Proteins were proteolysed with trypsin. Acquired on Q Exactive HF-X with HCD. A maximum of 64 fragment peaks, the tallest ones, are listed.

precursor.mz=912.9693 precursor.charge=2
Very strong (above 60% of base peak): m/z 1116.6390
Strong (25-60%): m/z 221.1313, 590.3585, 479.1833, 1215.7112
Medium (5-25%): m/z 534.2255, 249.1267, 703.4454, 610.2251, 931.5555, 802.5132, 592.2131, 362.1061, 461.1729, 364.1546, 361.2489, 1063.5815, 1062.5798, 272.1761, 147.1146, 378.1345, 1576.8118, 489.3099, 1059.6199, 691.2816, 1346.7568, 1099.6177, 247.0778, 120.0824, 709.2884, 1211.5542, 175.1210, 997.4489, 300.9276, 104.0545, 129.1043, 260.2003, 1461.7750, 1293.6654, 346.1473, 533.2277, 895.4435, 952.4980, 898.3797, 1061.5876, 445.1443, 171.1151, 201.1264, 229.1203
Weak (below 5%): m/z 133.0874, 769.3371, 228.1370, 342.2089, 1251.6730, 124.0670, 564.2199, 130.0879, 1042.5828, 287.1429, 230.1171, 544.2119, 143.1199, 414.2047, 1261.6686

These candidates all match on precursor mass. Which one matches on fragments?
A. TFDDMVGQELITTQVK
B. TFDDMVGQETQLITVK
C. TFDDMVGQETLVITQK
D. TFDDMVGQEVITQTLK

Answer: D
Looking at matched b and y ions, we get 14 for A, 14 for B, 15 for C and 19 for D.

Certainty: confident, 99%
Matched peaks:
1116.6390	y10
221.1313	a2
590.3585	y5
479.1833	b4
1215.7112	y11
249.1267	b2
703.4454	y6
610.2251	b5
931.5555	y8
802.5132	y7
592.2131	b5-H2O
362.1061	internal DDM
461.1729	b4-H2O
364.1546	b3
361.2489	y3
147.1146	y1
378.1345	internal FDD
1576.8118	y14
489.3099	y4
1059.6199	y9
691.2816	b6-H2O
1346.7568	y12
1099.6177	y10-NH3
247.0778	internal DM
120.0824	imm. F
709.2884	b6
104.0545	imm. M
129.1043	y1-H2O
260.2003	y2
1461.7750	y13
346.1473	b3-H2O
201.1264	internal EV-CO
229.1203	internal EV
342.2089	internal EVI
130.0879	y1-NH3
1042.5828	y9-NH3
230.1171	internal TQ
414.2047	internal VGQE
Likely also present: GIETTLDVVEGM(ox)QFDR (2+), giving b2 171.1151, y1 175.1210, y6 769.3371, y7 898.3797, y8 997.4489, y10 1211.5542